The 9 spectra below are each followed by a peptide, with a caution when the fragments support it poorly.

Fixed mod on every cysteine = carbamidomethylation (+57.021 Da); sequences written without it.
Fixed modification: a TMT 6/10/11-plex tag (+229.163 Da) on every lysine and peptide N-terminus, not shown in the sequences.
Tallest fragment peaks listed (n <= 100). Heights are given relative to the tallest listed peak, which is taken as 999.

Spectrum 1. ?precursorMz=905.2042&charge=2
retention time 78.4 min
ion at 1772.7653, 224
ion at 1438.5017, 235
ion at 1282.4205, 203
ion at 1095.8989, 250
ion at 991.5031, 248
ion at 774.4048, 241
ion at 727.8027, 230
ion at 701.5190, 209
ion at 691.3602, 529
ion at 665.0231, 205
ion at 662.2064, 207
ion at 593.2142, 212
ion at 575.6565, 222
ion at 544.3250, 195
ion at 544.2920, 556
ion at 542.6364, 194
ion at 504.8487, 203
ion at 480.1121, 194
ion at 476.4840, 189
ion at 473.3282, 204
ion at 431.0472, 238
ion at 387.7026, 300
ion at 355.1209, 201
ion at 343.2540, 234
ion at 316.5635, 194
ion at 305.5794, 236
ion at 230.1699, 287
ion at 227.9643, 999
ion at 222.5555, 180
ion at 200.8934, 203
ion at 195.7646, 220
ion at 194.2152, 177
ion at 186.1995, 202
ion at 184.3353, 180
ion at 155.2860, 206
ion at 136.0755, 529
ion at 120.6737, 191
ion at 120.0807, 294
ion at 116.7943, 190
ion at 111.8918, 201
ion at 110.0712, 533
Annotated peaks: no assignments
Suggested sequence: no reliable match

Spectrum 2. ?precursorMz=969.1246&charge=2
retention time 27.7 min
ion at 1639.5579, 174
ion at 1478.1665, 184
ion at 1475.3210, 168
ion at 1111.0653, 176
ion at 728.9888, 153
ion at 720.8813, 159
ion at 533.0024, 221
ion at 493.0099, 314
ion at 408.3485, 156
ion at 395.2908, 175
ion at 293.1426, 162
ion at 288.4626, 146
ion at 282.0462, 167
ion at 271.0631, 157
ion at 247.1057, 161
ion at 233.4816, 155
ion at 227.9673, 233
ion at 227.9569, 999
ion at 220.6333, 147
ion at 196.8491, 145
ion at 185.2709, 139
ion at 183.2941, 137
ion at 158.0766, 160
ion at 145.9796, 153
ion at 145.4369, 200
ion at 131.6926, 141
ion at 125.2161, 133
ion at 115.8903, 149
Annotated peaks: no assignments
Suggested sequence: unidentified

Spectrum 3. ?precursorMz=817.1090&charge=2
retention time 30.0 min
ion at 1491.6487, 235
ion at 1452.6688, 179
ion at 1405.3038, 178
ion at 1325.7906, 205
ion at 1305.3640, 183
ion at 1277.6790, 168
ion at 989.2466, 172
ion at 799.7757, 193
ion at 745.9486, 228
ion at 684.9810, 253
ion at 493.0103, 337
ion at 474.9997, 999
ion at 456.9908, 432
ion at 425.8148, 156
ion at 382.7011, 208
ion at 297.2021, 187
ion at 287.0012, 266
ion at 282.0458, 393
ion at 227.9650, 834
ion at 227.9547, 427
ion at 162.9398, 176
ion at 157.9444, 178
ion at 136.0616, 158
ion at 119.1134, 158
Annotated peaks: no assignments
Suggested sequence: unknown

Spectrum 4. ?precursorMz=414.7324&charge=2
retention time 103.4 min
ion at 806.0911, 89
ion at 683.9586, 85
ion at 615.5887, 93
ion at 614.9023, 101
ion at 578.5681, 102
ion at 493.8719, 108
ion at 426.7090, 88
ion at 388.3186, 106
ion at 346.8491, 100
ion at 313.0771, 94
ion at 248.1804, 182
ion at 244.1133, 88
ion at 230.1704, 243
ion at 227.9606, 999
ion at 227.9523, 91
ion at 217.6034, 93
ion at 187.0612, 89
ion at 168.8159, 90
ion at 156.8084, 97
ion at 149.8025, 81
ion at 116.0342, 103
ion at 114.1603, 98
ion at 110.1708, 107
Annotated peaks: no assignments
Suggested sequence: not identified

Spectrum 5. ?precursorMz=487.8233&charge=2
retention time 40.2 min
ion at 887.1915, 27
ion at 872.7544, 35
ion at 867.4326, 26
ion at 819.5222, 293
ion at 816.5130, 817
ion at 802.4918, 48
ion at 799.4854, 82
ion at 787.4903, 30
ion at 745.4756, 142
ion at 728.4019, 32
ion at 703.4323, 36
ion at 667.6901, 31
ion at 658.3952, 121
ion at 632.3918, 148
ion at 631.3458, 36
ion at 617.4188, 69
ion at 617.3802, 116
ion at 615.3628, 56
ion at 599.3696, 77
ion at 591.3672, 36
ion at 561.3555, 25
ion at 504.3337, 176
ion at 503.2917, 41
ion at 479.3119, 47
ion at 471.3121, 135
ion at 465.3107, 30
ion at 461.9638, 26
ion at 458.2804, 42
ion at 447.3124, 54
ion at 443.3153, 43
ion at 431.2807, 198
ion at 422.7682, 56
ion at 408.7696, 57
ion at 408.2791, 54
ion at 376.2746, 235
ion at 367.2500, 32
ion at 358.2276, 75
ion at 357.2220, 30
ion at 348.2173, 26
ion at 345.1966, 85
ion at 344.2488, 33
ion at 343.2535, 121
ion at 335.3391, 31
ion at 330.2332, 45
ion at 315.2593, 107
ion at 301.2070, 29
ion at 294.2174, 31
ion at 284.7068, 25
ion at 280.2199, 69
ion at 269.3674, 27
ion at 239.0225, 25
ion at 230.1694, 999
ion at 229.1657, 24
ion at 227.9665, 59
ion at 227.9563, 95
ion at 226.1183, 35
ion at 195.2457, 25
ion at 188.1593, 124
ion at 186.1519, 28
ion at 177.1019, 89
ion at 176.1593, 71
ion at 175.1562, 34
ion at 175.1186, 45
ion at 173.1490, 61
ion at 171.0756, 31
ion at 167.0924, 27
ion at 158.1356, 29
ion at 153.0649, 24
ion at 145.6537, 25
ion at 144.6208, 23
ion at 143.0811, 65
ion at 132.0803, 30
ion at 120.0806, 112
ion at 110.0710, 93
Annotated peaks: no assignments
Suggested sequence: unassigned

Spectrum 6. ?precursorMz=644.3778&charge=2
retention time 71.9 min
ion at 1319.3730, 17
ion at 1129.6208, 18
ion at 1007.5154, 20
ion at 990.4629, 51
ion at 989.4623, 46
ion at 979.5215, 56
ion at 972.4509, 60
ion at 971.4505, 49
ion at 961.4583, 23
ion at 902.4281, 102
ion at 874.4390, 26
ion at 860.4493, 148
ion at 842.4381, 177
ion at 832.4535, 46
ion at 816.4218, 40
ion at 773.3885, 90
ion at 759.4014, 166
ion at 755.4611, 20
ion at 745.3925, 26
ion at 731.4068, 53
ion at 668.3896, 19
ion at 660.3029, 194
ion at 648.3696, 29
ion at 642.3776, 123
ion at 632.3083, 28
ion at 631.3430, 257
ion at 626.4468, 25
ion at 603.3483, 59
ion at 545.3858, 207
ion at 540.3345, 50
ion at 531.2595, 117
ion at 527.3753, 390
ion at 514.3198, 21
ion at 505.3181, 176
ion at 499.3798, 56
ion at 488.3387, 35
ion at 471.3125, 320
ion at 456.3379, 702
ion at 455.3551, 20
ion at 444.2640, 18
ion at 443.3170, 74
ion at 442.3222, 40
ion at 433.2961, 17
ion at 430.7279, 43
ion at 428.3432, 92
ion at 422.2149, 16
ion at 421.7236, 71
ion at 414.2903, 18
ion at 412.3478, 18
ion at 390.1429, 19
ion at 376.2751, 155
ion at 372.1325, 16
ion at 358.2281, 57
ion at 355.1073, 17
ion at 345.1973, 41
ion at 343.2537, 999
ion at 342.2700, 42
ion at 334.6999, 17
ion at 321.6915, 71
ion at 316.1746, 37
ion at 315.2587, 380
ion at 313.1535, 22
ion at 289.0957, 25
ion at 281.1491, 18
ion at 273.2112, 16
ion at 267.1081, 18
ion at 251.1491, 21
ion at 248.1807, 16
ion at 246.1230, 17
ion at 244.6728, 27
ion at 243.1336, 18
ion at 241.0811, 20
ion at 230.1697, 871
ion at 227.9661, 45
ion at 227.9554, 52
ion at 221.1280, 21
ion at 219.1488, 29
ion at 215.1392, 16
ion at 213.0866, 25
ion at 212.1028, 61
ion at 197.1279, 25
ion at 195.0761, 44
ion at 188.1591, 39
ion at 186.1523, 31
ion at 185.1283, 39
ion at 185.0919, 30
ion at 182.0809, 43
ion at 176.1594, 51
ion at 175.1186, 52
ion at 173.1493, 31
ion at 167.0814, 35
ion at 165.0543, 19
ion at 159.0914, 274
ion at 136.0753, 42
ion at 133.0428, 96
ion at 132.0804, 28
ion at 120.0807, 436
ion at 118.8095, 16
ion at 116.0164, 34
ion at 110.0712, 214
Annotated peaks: no assignments
Suggested sequence: no confident match

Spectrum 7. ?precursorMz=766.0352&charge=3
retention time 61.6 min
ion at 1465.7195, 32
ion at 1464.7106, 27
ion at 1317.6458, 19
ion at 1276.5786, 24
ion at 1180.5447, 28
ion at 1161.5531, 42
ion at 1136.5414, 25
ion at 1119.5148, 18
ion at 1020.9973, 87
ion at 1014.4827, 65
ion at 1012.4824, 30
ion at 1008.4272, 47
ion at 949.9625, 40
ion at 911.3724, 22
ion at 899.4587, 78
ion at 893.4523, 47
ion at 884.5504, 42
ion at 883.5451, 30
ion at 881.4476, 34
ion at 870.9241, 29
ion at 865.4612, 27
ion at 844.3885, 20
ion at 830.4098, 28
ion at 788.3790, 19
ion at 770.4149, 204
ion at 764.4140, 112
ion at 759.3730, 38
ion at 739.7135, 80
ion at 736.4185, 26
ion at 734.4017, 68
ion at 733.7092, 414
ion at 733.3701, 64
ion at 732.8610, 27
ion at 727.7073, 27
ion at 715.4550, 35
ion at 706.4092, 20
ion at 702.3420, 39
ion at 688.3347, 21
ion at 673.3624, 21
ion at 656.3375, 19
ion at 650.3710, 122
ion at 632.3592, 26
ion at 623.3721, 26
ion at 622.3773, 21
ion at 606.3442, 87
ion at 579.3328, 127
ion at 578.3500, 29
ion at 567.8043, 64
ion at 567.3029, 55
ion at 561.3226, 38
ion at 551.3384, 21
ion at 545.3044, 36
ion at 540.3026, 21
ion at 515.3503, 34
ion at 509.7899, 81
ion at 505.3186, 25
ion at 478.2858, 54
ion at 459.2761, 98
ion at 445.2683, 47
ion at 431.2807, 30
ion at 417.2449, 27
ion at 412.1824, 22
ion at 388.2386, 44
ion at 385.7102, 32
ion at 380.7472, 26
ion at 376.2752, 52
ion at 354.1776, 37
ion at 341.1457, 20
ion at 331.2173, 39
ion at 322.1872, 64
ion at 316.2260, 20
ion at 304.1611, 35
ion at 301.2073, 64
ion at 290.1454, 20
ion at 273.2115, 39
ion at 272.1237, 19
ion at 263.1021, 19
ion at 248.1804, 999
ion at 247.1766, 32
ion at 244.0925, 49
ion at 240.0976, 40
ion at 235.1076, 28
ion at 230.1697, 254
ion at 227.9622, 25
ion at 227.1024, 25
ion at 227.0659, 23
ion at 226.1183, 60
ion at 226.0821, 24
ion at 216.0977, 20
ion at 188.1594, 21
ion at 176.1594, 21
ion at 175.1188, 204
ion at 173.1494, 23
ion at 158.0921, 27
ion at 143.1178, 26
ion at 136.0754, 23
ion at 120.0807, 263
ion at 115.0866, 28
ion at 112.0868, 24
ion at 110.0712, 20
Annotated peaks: no assignments
Suggested sequence: unassigned

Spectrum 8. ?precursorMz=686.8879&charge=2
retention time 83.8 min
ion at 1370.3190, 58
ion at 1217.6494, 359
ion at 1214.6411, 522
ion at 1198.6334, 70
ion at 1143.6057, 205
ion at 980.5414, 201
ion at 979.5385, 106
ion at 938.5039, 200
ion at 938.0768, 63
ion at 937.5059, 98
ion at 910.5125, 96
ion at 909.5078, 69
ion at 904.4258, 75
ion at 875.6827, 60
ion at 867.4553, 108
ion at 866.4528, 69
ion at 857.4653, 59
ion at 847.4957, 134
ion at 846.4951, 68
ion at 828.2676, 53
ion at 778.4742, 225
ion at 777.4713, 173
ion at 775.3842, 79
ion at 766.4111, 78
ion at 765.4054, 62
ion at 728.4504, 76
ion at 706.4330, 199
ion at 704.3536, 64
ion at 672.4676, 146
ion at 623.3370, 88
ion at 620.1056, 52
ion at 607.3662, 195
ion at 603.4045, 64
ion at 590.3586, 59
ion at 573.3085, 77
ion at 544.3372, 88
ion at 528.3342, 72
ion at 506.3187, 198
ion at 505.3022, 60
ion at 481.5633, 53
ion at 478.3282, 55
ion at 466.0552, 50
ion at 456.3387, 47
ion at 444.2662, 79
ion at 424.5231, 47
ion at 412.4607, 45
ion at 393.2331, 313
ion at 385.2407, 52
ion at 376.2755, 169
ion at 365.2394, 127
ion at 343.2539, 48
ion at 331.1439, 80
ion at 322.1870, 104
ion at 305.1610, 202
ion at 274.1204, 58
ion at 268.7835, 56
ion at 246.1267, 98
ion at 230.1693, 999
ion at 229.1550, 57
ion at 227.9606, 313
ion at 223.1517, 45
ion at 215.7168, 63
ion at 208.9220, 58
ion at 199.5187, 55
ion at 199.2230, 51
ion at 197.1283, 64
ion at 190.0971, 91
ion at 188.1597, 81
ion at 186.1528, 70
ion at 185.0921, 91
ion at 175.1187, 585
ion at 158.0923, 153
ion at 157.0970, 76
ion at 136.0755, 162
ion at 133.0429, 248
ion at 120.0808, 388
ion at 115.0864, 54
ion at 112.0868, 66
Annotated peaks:
y1 +R 175.12
y2 +F 322.19
y6 765.41
y7 +T 866.45
y8 +L 979.54
b1 +Y 393.23
b2 +L 506.32
b3 +T 607.37
b4 +V 706.43
b5 +A 777.47
b6 +C 937.51
y1-NH3 158.09
y2-NH3 305.16
a1 365.24
a2 478.33
a6 909.51
internal VAC 331.14
immonium R-NH3 112.09
immonium F 120.08
immonium C(cam) 133.04
immonium Y 136.08
tag ion 230.17
y6 13C 766.41
b5 13C 778.47
y7 13C 867.46
a6 13C 910.51
b6 13C 938.50
y8 13C 980.54
Suggested sequence: YLTVACIFR at M+1, 90%
Bond coverage: 8 of 8

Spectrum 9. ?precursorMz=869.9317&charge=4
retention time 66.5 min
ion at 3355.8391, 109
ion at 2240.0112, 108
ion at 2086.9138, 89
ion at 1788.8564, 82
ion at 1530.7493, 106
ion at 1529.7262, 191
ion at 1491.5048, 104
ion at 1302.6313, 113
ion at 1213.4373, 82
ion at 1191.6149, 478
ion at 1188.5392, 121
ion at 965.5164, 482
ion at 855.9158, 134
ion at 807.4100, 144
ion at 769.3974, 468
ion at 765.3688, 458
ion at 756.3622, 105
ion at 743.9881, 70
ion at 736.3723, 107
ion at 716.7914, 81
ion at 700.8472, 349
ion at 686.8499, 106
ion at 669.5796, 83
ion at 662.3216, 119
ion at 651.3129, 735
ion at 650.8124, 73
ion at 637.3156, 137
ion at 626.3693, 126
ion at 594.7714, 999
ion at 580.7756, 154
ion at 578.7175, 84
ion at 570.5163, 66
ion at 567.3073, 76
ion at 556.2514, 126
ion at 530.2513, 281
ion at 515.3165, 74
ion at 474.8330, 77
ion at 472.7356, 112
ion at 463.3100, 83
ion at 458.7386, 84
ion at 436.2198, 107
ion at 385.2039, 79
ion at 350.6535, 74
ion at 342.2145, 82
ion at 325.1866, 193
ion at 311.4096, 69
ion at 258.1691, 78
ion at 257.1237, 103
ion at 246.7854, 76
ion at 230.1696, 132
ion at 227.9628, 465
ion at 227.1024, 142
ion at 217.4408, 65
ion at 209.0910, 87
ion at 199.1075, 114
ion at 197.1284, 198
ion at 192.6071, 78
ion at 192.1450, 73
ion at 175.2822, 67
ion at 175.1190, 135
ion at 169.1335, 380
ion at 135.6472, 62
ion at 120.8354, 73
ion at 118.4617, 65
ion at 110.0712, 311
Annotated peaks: no assignments
Suggested sequence: no peptide assigned

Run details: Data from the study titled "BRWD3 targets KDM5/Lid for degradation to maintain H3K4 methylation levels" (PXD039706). The biological material was derived from Drosophila melanogaster. Conditions of this sample: material: embryos; time: 18-24 h after egg laying; extract: anti-HA immunoprecipitation; mixed conditions: BRWD3-HA IP and Oregon-R control IP, 3 replicates each. Cleavage enzyme: trypsin. Instrument: Orbitrap Fusion, HCD.